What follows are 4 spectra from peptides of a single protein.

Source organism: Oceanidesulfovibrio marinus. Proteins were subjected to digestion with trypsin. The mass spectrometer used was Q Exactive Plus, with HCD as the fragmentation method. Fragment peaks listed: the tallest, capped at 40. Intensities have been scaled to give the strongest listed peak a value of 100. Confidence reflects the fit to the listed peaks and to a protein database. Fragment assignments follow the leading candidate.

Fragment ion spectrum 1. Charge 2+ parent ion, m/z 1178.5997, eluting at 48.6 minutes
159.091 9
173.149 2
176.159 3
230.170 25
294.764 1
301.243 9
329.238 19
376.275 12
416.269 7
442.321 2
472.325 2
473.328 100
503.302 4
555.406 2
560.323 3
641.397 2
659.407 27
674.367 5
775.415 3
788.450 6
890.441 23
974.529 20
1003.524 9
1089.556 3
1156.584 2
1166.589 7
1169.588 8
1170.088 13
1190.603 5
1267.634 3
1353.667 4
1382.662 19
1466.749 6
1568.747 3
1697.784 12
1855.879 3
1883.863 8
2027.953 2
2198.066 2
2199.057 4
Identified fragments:
376.275,y1+
473.328,y2+
659.407,y3+
788.450,y4+
974.529,y5+
1089.556,y6+
1190.603,y7+
1353.667,y8+
1466.749,y9+
2027.953,y15+
329.238,b1+
416.269,b2+
503.302,b3+
560.323,b4+
674.367,b5+
775.415,b6+
890.441,b7+
1003.524,b8+
1166.589,b9+
1267.634,b10+
1382.662,b11+
1568.747,b12+
1697.784,b13+
1883.863,b14+
641.397,y3-H2O+
301.243,a1+
1855.879,a14+
1169.588,p-H2O++
1170.088,p-NH3++
159.091,imm. W
230.170,intact tag
Suggested sequence: [TMT6plex]-VSSGNTDLYTDWEWPK[TMT6plex]
Confidence: confident, 99%
Alternative assignments: -

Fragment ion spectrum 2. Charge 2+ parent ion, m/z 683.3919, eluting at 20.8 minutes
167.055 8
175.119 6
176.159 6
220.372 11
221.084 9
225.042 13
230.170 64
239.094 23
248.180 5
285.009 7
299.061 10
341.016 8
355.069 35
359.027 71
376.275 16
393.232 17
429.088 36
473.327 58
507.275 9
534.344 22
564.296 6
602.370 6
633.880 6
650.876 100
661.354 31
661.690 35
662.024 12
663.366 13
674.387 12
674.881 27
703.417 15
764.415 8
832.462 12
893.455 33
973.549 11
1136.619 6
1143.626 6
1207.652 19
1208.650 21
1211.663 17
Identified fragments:
376.275,y1+
473.327,y2+
602.370,y3+
703.417,y4+
973.549,y7+
393.232,b1+
507.275,b2+
564.296,b3+
663.366,b4+
764.415,b5+
893.455,b6+
674.387,p-H2O++
674.881,p-NH3++
230.170,intact tag
Suggested sequence: [TMT6plex]-YNGVTEPK[TMT6plex]
Confidence: confident, 99%
Alternative assignments: -

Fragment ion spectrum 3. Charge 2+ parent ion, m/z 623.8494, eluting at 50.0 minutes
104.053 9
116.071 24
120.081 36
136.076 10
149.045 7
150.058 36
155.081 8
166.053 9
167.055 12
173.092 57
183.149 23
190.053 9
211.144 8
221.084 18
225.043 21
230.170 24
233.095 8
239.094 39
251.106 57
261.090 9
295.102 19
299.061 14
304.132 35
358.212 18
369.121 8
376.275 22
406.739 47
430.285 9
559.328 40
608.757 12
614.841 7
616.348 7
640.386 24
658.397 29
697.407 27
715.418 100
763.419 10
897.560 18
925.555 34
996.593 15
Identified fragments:
150.058,y1+
251.106,y2+
430.285,b2+
559.328,b3+
658.397,b4+
715.418,b5+
925.555,b7+
996.593,b8+
233.095,y2-H2O+
304.132,y3-H2O+
640.386,b4-H2O+
697.407,b5-H2O+
897.560,a7+
614.841,p-H2O++
155.081,internal-GP
173.092,internal-AT
183.149,internal-PL-CO
211.144,internal-PL
104.053,imm. M
230.170,intact tag
Suggested sequence: [TMT6plex]-SIEVGPLATM
Confidence: confident, 99%
Alternative assignments: -

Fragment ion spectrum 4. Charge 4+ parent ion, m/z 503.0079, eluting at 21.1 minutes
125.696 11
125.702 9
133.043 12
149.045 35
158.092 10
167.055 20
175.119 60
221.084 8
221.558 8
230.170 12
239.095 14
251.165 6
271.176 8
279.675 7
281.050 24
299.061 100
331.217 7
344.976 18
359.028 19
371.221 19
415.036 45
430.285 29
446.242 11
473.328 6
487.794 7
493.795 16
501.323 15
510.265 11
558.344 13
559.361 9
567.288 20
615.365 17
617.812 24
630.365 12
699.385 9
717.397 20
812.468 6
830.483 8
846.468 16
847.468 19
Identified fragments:
175.119,y1+
371.221,y6++
510.265,y8++
567.288,y9++
617.812,y10++
331.217,b1+
430.285,b2+
501.323,b3+
558.344,b4+
615.365,b5+
158.092,y1-NH3+
473.328,a3+
133.043,imm. C(cam)
230.170,intact tag
Suggested sequence: [TMT6plex]-TVAGGC[Carbamidomethyl]TNYDALRPER
Confidence: confident, 99%
Alternative assignments: -

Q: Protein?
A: Periplasmic [NiFe] hydrogenase large subunit (DQK91_07035, A0A6P1ZIP9).

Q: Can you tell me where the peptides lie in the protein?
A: TVAGGCTNYDALRPER (226-241), YNGVTEPK (340-347), SIEVGPLATM (369-378), VSSGNTDLYTDWEWPK (439-454).

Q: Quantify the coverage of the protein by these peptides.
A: The protein has 554 residues and they cover 50 of them (9%).